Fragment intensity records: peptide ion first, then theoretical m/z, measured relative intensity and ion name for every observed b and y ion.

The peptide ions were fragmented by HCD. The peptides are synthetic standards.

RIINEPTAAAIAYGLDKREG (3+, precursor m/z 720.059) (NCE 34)
181.095	10	y3^2+
361.183	9	y3
387.709	18	y7^2+
412.735	11	b7^2+
448.253	20	b8^2+
469.241	11	y8^2+
483.772	32	b9^2+
489.278	100	y4
497.319	9	b4
504.759	14	y9^2+
519.291	16	b10^2+
561.301	13	y10^2+
604.305	19	y5
626.362	54	b5
717.389	13	y6
774.410	63	y7
824.462	19	b7
835.449	11	b16^2+
895.500	33	b8
937.474	65	y8
966.537	27	b9
1008.511	79	y9
1037.574	88	b10
1121.595	27	y10
1192.632	22	y11
1221.695	12	b12
1263.669	13	y12

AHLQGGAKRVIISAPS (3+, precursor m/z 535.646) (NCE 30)
203.103	100	y2
209.103	32	b2
274.140	4	y3
322.187	16	b3
450.246	5	b4
509.799	3	b10^2+
566.341	6	b11^2+
622.883	7	b12^2+
666.399	19	b13^2+
698.917	4	y14^2+
701.917	69	b14^2+

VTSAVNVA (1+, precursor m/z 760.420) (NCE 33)
189.123	5	y2
201.123	30	b2
288.155	12	b3
303.166	7	y3
359.193	100	b4
458.261	33	b5
572.304	40	b6
671.372	20	b7

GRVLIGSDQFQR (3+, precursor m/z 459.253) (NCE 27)
175.119	24	y1
214.130	5	b2
225.627	5	y3^2+
270.187	2	b5^2+
289.656	4	y4^2+
298.698	3	b6^2+
303.178	40	y2
313.198	13	b3
342.214	3	b7^2+
347.169	3	y5^2+
390.685	2	y6^2+
399.727	7	b8^2+
419.196	1	y7^2+
426.282	100	b4
450.246	98	y3
537.291	1	b10^2+
539.366	75	b5
578.305	51	y4
596.388	46	b6
683.420	23	b7
693.331	34	y5
780.363	12	y6
798.447	23	b8
837.385	39	y7
926.505	10	b9

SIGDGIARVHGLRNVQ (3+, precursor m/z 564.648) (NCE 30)
147.076	1	y1
201.123	12	b2
258.145	2	b3
575.334	5	y10^2+
631.876	2	y11^2+
660.386	19	y12^2+
686.394	2	y6
717.900	7	y13^2+
746.411	100	y14^2+

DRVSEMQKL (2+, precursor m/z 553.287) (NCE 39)
132.102	16	y1
260.197	29	y2
272.135	9	b2
458.236	8	b4
587.278	100	b5
718.319	57	b6
846.377	49	b7
974.472	4	b8

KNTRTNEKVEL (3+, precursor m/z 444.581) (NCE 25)
132.102	21	y1
261.145	5	y2
422.717	9	b7^2+
486.765	12	b8^2+
536.299	21	b9^2+
545.299	20	y9^2+
600.820	26	b10^2+
602.320	100	y10^2+
844.427	6	b7

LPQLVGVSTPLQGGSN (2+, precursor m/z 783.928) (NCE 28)
133.061	30	y1
211.144	8	b2
220.093	37	y2
277.114	11	y3
334.136	39	y4
339.203	61	b3
452.287	29	b4
462.194	39	y5
551.355	49	b5
575.278	4	y6
608.377	17	b6
672.331	100	y7
707.445	65	b7
773.379	15	y8
794.477	15	b8
860.411	17	y9
895.525	33	b9
959.479	2	y10
992.578	3	b10
1016.501	14	y11
1105.662	31	b11
1115.569	4	y12
1233.720	27	b12
1290.742	7	b13
1347.763	8	b14
1434.795	2	b15

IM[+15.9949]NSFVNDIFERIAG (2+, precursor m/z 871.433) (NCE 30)
147.076	5	y2
261.127	60	b2
375.170	23	b3
416.262	18	y4
462.202	25	b4
545.304	18	y5
609.270	8	b5
684.351	14	y12^2+
692.373	49	y6
741.856	9	b12^2+
805.457	32	y7
920.484	30	y8
1034.526	100	y9
1133.595	88	y10
1280.663	55	y11
1367.695	30	y12
1481.738	77	y13

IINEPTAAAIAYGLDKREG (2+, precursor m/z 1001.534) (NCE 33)
227.175	36	b2
341.218	42	b3
361.183	5	y3
470.261	12	b4
489.278	93	y4
604.305	7	y5
632.338	4	y12^2+
766.907	30	y15^2+
774.410	22	y7
831.428	4	y16^2+
881.473	6	b9
888.450	5	y17^2+
937.474	30	y8
944.992	4	y18^2+
1008.511	63	y9
1121.595	33	y10
1192.632	48	y11
1263.669	38	y12
1334.706	21	y13
1435.754	17	y14
1532.807	100	y15
1661.849	7	y16
1775.892	10	y17

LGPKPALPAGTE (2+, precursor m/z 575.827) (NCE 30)
148.060	28	y1
171.113	5	b2
249.108	25	y2
306.130	10	y3
377.167	2	y4
387.747	10	b8^2+
396.261	5	b4
423.266	10	b9^2+
451.777	15	b10^2+
474.219	52	y5
490.774	6	y10^2+
502.300	8	b11^2+
564.350	16	b6
677.434	100	b7
774.487	4	b8
845.524	37	b9
902.546	27	b10
1003.594	6	b11

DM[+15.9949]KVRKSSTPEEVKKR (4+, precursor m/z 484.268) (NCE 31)
175.119	20	y1
263.070	7	b2
265.692	73	y4^2+
303.214	20	y2
330.214	20	y5^2+
431.309	40	y3
443.261	27	y7^2+
468.898	7	b12^3+
482.279	13	y12^3+
493.785	7	y8^2+
515.302	40	y13^3+
530.377	20	y4
558.000	100	y14^3+
580.817	20	y10^2+
587.317	7	b15^3+
607.012	13	y15^3+
638.322	20	b11^2+
659.420	20	y5
702.843	47	b12^2+